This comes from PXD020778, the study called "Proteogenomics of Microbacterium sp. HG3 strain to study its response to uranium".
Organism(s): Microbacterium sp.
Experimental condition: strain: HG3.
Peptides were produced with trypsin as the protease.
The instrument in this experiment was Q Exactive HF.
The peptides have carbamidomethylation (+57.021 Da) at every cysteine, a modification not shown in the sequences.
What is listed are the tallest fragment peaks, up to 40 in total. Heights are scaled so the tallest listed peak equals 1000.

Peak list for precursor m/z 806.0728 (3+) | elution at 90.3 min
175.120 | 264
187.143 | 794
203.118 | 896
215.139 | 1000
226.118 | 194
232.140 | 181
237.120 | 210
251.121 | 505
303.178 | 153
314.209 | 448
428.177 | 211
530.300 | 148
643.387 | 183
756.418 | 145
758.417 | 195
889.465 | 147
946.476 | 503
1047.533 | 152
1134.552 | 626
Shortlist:
  TLVVDLDPQSDVSTGMDIQVAGR (confident)
Calculated monoisotopic mass: 2415.1952 Da | Share of listed intensity explained: 77%
Explained peaks:
y1 175.12
y2 232.14
y3 303.18
y5 530.30
y6 643.39
y7 758.42
y8 889.47
y9 946.48
y10 1047.53
y11 1134.55
b2 215.14
b3 314.21
b7 756.42
a2 187.14
int. PQ 226.12
int. DPQS 428.18